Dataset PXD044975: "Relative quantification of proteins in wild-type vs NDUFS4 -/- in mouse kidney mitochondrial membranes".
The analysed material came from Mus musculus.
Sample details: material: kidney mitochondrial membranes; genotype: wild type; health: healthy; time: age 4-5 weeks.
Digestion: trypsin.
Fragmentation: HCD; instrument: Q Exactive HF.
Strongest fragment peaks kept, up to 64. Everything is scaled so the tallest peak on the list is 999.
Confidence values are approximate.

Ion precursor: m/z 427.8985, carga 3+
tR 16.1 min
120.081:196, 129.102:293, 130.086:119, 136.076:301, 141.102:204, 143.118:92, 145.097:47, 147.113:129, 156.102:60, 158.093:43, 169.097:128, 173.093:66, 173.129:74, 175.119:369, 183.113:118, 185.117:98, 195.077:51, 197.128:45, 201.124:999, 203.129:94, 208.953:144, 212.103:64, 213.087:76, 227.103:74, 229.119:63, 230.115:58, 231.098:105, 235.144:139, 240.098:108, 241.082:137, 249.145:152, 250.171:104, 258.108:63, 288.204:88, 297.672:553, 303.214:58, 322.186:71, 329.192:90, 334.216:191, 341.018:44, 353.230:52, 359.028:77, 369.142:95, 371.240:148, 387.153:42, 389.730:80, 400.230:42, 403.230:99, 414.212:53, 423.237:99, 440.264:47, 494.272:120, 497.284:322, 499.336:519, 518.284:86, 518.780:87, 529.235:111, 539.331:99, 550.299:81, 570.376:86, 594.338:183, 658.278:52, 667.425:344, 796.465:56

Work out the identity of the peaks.
y1 = 147.113, y2 = 303.214, y4 = 499.336, y4++ = 250.171, y5 = 570.376, y6 = 667.425, y6++ = 334.216, y7 = 796.465, b2 = 229.119, y1-H2O = 129.102, y1-NH3 = 130.086, y7-H2O++ = 389.730, y9-H2O++ = 518.284, y9-NH3++ = 518.780, a2 = 201.124, internal-PVR = 353.230, internal-QEE-H2O = 369.142, internal-QEE = 387.153

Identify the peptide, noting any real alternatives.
{"DLQEEPAPVRK": "very strong"}